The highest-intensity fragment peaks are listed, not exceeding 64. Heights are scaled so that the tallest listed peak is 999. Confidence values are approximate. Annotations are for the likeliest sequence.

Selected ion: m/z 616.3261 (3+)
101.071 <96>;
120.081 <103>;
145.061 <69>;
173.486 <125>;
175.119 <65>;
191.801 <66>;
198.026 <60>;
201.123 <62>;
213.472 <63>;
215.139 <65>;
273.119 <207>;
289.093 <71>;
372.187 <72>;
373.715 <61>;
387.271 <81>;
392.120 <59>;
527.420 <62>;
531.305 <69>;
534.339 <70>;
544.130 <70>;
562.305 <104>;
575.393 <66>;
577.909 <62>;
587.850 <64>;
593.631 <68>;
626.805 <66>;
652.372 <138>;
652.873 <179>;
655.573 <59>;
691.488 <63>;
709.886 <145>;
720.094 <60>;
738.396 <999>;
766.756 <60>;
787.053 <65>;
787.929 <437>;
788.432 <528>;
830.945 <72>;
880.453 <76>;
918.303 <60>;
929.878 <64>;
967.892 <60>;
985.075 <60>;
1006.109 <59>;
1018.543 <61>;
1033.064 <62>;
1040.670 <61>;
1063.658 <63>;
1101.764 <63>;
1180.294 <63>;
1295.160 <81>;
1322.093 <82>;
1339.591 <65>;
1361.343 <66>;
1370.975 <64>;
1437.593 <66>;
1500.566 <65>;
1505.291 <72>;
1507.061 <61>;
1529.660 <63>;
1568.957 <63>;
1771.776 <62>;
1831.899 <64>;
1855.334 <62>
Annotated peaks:
738.396	y12++
788.432	y13++ isotope
787.929	y13++
273.119	b3
652.873	y10++ isotope
709.886	y11++
652.372	y10++
120.081	immonium F
101.071	immonium Q
387.271	y3
372.187	b4
534.339	y4
145.061	b2
531.305	y8++
175.119	y1
587.850	y9++
Call: SGQVGDELERELFLVR
Estimated confidence: confident
Mods: none; Formula: C80H131N23O27; Precursor error: -1.1 ppm; Bond coverage: 10 of 15; Protein's organism: Chlamydomonas reinhardtii; Measured neutral mass: 1845.956 Da; Stretches of unproven order: S1-G2, E9-L12, L14-V15

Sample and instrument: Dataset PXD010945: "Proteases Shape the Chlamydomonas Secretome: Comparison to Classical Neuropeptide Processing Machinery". This sample is of Chlamydomonas reinhardtii origin. Soluble secretome of mating Chlamydomonas reinhardtii gametes (plus and minus mixed) was analysed to find proteases and cleaved extracellular matrix proteins such as pherophorins. Proteins were fractionated by SDS-PAGE gel slices and identified by LC-MS/MS. Runs are replicate secretome preparations without a comparison between conditions. Sample conditions: material: soluble secretome of mating gametes; extract: SDS-PAGE gel slice, tryptic digest. Digest: trypsin. The experiment used Orbitrap Fusion as its mass spectrometer.